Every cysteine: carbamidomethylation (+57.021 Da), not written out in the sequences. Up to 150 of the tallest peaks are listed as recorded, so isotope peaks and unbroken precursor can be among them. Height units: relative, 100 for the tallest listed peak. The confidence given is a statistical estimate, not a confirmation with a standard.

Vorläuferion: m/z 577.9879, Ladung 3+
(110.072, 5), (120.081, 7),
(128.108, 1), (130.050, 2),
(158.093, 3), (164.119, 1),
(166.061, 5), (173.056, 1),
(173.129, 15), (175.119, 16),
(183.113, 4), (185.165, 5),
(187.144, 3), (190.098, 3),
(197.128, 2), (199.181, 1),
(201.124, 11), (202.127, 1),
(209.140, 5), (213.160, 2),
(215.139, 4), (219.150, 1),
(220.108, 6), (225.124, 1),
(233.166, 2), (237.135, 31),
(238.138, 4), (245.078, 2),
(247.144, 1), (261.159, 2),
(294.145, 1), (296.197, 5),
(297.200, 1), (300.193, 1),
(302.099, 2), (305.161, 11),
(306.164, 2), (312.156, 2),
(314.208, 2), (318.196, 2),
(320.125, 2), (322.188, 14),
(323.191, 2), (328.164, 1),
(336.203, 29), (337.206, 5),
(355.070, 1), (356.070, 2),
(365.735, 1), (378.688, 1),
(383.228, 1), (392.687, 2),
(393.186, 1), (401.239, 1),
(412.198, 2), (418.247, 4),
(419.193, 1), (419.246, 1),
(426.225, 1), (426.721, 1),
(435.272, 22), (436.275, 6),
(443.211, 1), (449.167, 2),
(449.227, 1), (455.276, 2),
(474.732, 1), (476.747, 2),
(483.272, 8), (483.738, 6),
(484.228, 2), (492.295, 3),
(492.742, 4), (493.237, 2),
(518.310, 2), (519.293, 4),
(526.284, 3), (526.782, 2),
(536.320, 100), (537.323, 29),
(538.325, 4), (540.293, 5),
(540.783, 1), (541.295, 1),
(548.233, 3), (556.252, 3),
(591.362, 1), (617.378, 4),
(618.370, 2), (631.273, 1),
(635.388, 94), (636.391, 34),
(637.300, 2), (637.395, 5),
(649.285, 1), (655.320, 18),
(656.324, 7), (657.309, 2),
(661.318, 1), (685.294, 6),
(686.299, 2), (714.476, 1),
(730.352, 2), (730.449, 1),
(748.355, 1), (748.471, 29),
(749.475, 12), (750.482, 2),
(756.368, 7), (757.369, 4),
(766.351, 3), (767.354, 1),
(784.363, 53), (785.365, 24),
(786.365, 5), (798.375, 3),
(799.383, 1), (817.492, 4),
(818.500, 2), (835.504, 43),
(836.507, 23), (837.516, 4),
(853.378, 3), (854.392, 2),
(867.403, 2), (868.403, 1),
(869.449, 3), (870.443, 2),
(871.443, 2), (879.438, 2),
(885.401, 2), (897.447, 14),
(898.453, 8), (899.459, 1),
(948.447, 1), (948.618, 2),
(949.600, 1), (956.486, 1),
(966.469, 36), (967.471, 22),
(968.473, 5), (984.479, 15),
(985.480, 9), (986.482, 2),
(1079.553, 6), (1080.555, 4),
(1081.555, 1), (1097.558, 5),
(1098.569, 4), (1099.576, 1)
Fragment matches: 175.12 -> y1, 322.19 -> y2, 435.27 -> y3, 536.32 -> y4, 635.39 -> y5, 318.20 -> y5^2+, 748.47 -> y6, 835.50 -> y7, 237.14 -> b2, 336.20 -> b3, 483.27 -> b4, 540.29 -> b5, 655.32 -> b6, 328.16 -> b6^2+, 784.36 -> b7, 392.69 -> b7^2+, 897.45 -> b8, 449.23 -> b8^2+, 984.48 -> b9, 492.74 -> b9^2+, 1097.56 -> b10, 158.09 -> y1-NH3, 305.16 -> y2-NH3, 418.25 -> y3-NH3, 518.31 -> y4-H2O, 519.29 -> y4-NH3, 617.38 -> y5-H2O, 365.74 -> y6-H2O^2+, 817.49 -> y7-H2O, 766.35 -> b7-H2O, 879.44 -> b8-H2O, 966.47 -> b9-H2O, 483.74 -> b9-H2O^2+, 1079.55 -> b10-H2O, 209.14 -> a2, 455.28 -> a4, 756.37 -> a7, 869.45 -> a8, 956.49 -> a9, 173.06 -> int(GD), 173.13 -> int(LS-CO), 183.11 -> int(LS-H2O), 185.17 -> int(LV-CO), 187.14 -> int(TL-CO), 197.13 -> int(TL-H2O), 201.12 -> int(LS), 213.16 -> int(LV), 215.14 -> int(TL), 219.15 -> int(VF-CO), 233.17 -> int(LF-CO), 245.08 -> int(DE), 247.14 -> int(VF), 261.16 -> int(LF), 296.20 -> int(LSL-H2O), 300.19 -> int(SLV), 302.10 -> int(GDE), 314.21 -> int(LSL), 320.13 -> int(FGD), 401.24 -> int(SLVT), 419.19 -> int(VFGD), 449.17 -> int(FGDE), 110.07 -> immonium H, 120.08 -> immonium F, 202.13 -> int(LS) iso1, 238.14 -> b2 iso1, 297.20 -> int(LSL-H2O) iso1, 306.16 -> y2-NH3 iso1, 323.19 -> y2 iso1, 337.21 -> b3 iso1, 393.19 -> b7^2+ iso1, 419.25 -> y3-NH3 iso1, 436.28 -> y3 iso1, 537.32 -> y4 iso1, 538.33 -> y4 iso2, 541.30 -> b5 iso1, 636.39 -> y5 iso1, 637.40 -> y5 iso2, 656.32 -> b6 iso1, 749.48 -> y6 iso1, 750.48 -> y6 iso2, 757.37 -> a7 iso1, 767.35 -> b7-H2O iso1, 785.37 -> b7 iso1, 786.37 -> b7 iso2, 818.50 -> y7-H2O iso1, 836.51 -> y7 iso1, 837.52 -> y7 iso2, 898.45 -> b8 iso1, 899.46 -> b8 iso2, 967.47 -> b9-H2O iso1, 968.47 -> b9-H2O iso2, 985.48 -> b9 iso1, 986.48 -> b9 iso2, 1080.56 -> b10-H2O iso1, 1081.56 -> b10-H2O iso2, 1098.57 -> b10 iso1, 1099.58 -> b10 iso2
Ranked matches: {"VHVFGDELSLVTLFR": 0.99}
Mods: none | Calculated monoisotopic mass: 1730.9356 Da | Precursor error: +3.6 ppm | Bond coverage: 13 of 14 | Protein match: Tumor necrosis factor ligand superfamily member 13B (TNFSF13B, Q9Y275) | Position in protein: 217-231 | Protein's organism: Homo sapiens | Measured neutral mass: 1730.942 Da | Stretches of unproven order: V1-H2

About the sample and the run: Material from Homo sapiens was analysed. Digestion enzyme: trypsin. The method of fragmentation was HCD.